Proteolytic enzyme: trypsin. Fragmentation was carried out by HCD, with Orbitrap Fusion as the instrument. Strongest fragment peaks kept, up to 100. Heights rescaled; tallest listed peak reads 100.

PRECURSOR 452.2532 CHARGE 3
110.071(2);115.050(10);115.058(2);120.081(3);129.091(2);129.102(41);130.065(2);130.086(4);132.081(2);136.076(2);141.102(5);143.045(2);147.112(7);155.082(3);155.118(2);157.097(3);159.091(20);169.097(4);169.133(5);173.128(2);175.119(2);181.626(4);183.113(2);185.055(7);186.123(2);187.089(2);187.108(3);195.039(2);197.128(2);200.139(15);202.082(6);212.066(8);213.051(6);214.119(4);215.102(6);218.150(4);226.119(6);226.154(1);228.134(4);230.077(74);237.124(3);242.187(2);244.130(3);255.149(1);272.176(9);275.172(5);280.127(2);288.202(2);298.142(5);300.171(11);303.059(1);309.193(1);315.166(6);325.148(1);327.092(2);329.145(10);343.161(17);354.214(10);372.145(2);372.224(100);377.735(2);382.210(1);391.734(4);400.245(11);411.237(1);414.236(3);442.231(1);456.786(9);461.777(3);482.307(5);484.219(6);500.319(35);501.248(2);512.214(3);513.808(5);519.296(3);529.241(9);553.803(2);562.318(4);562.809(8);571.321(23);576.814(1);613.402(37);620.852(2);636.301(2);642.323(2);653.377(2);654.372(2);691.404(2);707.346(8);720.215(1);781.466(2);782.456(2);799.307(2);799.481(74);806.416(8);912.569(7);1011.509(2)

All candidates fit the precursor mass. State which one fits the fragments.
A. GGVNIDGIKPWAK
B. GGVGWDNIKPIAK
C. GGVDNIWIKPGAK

Result: C, GGVDNIWIKPGAK. Ion matches (b and y): 8 for A, 6 for B and 16 for C.

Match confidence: 99%
Identified fragments:
147.112  y(1)
218.150  y(2)
275.172  y(3)
372.224  y(4)
500.319  y(5)
613.402  y(6)
799.481  y(7)
400.245  y(7) 2+
912.569  y(8)
456.786  y(8) 2+
513.808  y(9) 2+
571.321  y(10) 2+
620.852  y(11) 2+
115.050  b(2)
214.119  b(3)
329.145  b(4)
129.102  y(1)-H2O
130.086  y(1)-NH3
200.139  y(2)-H2O
354.214  y(4)-H2O
782.456  y(7)-NH3
391.734  y(7)-NH3 2+
562.318  y(10)-H2O 2+
562.809  y(10)-NH3 2+
186.123  a(3)
155.082  internal PG
157.097  internal GV
187.108  internal VD-CO
202.082  internal DN-CO
215.102  internal VD
226.119  internal PGA
226.154  internal KP
228.134  internal NI
230.077  internal DN
242.187  internal IK
272.176  internal IW-CO
300.171  internal IW
343.161  internal DNI
442.231  internal VDNI
529.241  internal DNIW
159.091  imm(W)